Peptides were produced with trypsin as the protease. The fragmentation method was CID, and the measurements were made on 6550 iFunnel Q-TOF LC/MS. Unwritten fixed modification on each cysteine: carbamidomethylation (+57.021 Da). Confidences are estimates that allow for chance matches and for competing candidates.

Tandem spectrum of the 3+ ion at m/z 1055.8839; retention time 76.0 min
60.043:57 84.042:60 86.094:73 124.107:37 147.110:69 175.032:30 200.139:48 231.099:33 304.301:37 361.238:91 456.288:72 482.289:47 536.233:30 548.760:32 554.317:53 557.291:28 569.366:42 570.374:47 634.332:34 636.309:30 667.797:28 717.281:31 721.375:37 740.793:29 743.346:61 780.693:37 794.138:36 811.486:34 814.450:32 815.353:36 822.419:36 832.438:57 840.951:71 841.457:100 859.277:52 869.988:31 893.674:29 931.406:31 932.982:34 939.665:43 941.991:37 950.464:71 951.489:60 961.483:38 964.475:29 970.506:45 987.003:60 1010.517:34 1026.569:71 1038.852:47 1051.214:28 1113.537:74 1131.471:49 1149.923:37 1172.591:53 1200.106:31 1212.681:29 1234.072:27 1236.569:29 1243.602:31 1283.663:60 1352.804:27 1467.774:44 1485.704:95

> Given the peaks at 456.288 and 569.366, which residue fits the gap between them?
The gap is 113.078, which matches leucine or isoleucine (L/I), residue mass 113.084.

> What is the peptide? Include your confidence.
KVEVLLEQSVNLDNVSDGIYQTSSGETIK (prob. 99%)

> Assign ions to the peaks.
86.094 = imm L/I; 147.110 = y1+; 361.238 = y3+; 456.288 = b4+; 548.760 = y10-NH3++; 554.317 = b10-H2O++; 569.366 = b5+; 634.332 = y6+; 721.375 = y7+; 743.346 = y14++; 811.486 = b7+; 822.419 = y8+; 832.438 = b15-NH3++; 840.951 = b15++; 841.457 = b15++ iso1; 932.982 = b17-H2O++; 941.991 = b17++; 950.464 = y9+; 961.483 = b18-H2O++; 970.506 = b18++; 1026.569 = b9+; 1113.537 = y10+; 1172.591 = b21++; 1234.072 = y23-NH3++; 1283.663 = y12+; 1352.804 = b12+; 1485.704 = y14+

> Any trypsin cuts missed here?
1 left uncut: after K1.

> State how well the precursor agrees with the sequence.
The m/z calculates to 1055.8769, so the error is +6.6 ppm.

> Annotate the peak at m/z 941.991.
Assignment for m/z 941.991: b17++, i.e. the first 17 residues (KVEVLLEQSVNLDNVSD), charge 2+.

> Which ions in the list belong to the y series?
y1, y3, y6, y7, y8, y9, y10, y12 and y14.